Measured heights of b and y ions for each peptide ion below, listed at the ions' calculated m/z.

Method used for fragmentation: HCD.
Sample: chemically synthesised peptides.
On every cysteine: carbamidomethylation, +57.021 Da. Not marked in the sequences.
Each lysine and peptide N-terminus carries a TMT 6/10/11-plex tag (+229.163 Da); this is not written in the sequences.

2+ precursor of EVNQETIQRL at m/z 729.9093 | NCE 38
- peak 288.203 15 "y2"
- peak 359.213 100 "b1"
- peak 416.262 20 "y3"
- peak 458.281 50 "b2"
- peak 529.346 10 "y4"
- peak 572.324 45 "b3"
- peak 630.393 50 "y5"
- peak 664.362 50 "b9(2+)"
- peak 700.383 50 "b4"
- peak 759.436 15 "y6"
- peak 829.425 70 "b5"
- peak 887.495 15 "y7"
- peak 930.473 70 "b6"
- peak 1001.537 40 "y8"
- peak 1043.557 30 "b7"
- peak 1100.606 50 "y9"
- peak 1171.616 15 "b8"

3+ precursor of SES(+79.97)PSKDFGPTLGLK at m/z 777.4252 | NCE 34
- peak 317.202 18 "b1"
- peak 376.276 70 "y1"
- peak 429.287 3 "y6(2+)"
- peak 446.245 26 "b2"
- peak 489.360 14 "y2"
- peak 546.381 48 "y3"
- peak 577.797 8 "b6(2+)"
- peak 613.243 4 "b3"
- peak 635.310 38 "b7(2+)"
- peak 659.465 14 "y4"
- peak 708.844 11 "b8(2+)"
- peak 737.355 9 "b9(2+)"
- peak 760.513 5 "y5"
- peak 767.474 10 "y10(2+)"
- peak 810.990 4 "y11(2+)"
- peak 857.566 20 "y6"
- peak 859.516 100 "y12(2+)"
- peak 914.587 16 "y7"
- peak 1061.656 27 "y8"
- peak 1176.683 6 "y9"

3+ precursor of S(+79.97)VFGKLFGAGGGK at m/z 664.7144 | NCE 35
- peak 376.276 14 "y1"
- peak 397.169 41 "b1"
- peak 433.297 8 "y2"
- peak 490.319 18 "y3"
- peak 496.237 2 "b2"
- peak 529.296 23 "b5(2+)"
- peak 547.340 48 "y4"
- peak 585.838 32 "b6(2+)"
- peak 618.377 24 "y5"
- peak 643.305 6 "b3"
- peak 646.908 12 "y9(2+)"
- peak 659.372 52 "b7(2+)"
- peak 675.399 100 "y6"
- peak 687.883 12 "b8(2+)"
- peak 723.402 10 "b9(2+)"
- peak 748.953 40 "y11(2+)"
- peak 751.912 3 "b10(2+)"
- peak 780.423 2 "b11(2+)"
- peak 798.487 36 "y12(2+)"
- peak 808.934 2 "b12(2+)"
- peak 822.467 34 "y7"
- peak 935.551 12 "y8"

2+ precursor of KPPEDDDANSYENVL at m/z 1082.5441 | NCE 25
- peak 231.170 1 "y2"
- peak 587.428 39 "b1"
- peak 628.332 7 "b7(2+)"
- peak 663.851 2 "b8(2+)"
- peak 720.872 5 "b9(2+)"
- peak 764.388 10 "b10(2+)"
- peak 845.920 13 "b11(2+)"
- peak 909.431 1 "y8"
- peak 910.441 35 "b12(2+)"
- peak 967.463 72 "b13(2+)"
- peak 1016.997 100 "b14(2+)"
- peak 1025.603 5 "b5"
- peak 1140.630 4 "b6"
- peak 1255.657 4 "b7"
- peak 1326.694 2 "b8"
- peak 1440.737 2 "b9"
- peak 1527.769 1 "b10"
- peak 1577.660 10 "y14"

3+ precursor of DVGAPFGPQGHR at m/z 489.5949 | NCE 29
- peak 175.119 8 "y1"
- peak 297.659 20 "y5(2+)"
- peak 312.178 2 "y2"
- peak 326.170 15 "y6(2+)"
- peak 345.197 4 "b1"
- peak 369.199 13 "y3"
- peak 399.704 3 "y7(2+)"
- peak 444.266 4 "b2"
- peak 448.230 17 "y8(2+)"
- peak 497.258 9 "y4"
- peak 501.287 26 "b3"
- peak 572.324 100 "b4"
- peak 594.311 25 "y5"
- peak 651.332 37 "y6"
- peak 669.377 1 "b5"
- peak 798.401 14 "y7"
- peak 816.445 5 "b6"
- peak 873.467 5 "b7"
- peak 895.453 3 "y8"

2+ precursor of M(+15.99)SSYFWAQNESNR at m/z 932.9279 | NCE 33
- peak 175.119 71 "y1"
- peak 289.162 21 "y2"
- peak 376.194 100 "y3"
- peak 377.206 50 "b1"
- peak 464.238 21 "b2"
- peak 505.237 21 "y4"
- peak 551.270 14 "b3"
- peak 619.279 36 "y5"
- peak 714.333 36 "b4"
- peak 747.338 36 "y6"
- peak 818.375 71 "y7"
- peak 861.401 43 "b5"
- peak 1004.454 64 "y8"
- peak 1047.481 21 "b6"
- peak 1118.518 14 "b7"
- peak 1151.523 57 "y9"
- peak 1314.586 29 "y10"
- peak 1401.618 43 "y11"
- peak 1488.650 57 "y12"
- peak 1489.662 36 "b10"

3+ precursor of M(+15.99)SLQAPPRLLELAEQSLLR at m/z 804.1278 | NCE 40
- peak 175.119 100 "y1"
- peak 288.203 10 "y2"
- peak 377.206 6 "b1"
- peak 401.287 7 "y3"
- peak 464.238 7 "b2"
- peak 488.319 11 "y4"
- peak 563.816 3 "b8(2+)"
- peak 577.322 8 "b3"
- peak 616.378 44 "y5"
- peak 705.380 18 "b4"
- peak 720.930 2 "y12(2+)"
- peak 741.421 13 "b11(2+)"
- peak 745.420 15 "y6"
- peak 769.457 7 "y13(2+)"
- peak 776.417 23 "b5"
- peak 797.963 9 "b12(2+)"
- peak 816.457 35 "y7"
- peak 817.983 47 "y14(2+)"
- peak 833.482 10 "b13(2+)"
- peak 853.502 20 "y15(2+)"
- peak 898.003 9 "b14(2+)"
- peak 917.531 16 "y16(2+)"
- peak 929.541 55 "y8"
- peak 962.032 3 "b15(2+)"
- peak 974.073 97 "y17(2+)"
- peak 1005.548 4 "b16(2+)"
- peak 1017.589 59 "y18(2+)"
- peak 1058.584 38 "y9"
- peak 1126.624 2 "b8"
- peak 1171.668 39 "y10"
- peak 1284.752 38 "y11"

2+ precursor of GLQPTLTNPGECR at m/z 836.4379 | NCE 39
- peak 175.119 23 "y1"
- peak 287.192 44 "b1"
- peak 335.150 46 "y2"
- peak 400.276 64 "b2"
- peak 521.214 3 "y4"
- peak 528.334 100 "b3"
- peak 618.266 33 "y5"
- peak 726.435 15 "b5"
- peak 732.309 9 "y6"
- peak 833.357 12 "y7"
- peak 839.519 11 "b6"
- peak 940.567 9 "b7"
- peak 946.441 10 "y8"
- peak 1047.489 6 "y9"
- peak 1054.609 13 "b8"
- peak 1144.542 54 "y10"
- peak 1272.600 7 "y11"

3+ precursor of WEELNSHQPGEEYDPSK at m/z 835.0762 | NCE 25
- peak 376.276 3 "y1"
- peak 463.308 2 "y2"
- peak 545.292 2 "b2"
- peak 560.361 63 "y3"
- peak 563.280 20 "b7(2+)"
- peak 625.809 36 "y9(2+)"
- peak 627.309 100 "b8(2+)"
- peak 675.387 11 "y4"
- peak 689.838 5 "y10(2+)"
- peak 704.346 3 "b10(2+)"
- peak 768.868 11 "b11(2+)"
- peak 787.419 2 "b4"
- peak 801.883 3 "y12(2+)"
- peak 833.389 12 "b12(2+)"
- peak 838.451 10 "y5"
- peak 901.462 4 "b5"
- peak 914.921 7 "b13(2+)"
- peak 967.493 5 "y6"
- peak 972.434 31 "b14(2+)"
- peak 988.494 8 "b6"
- peak 1125.553 8 "b7"
- peak 1153.557 2 "y8"
- peak 1250.610 35 "y9"
- peak 1253.611 12 "b8"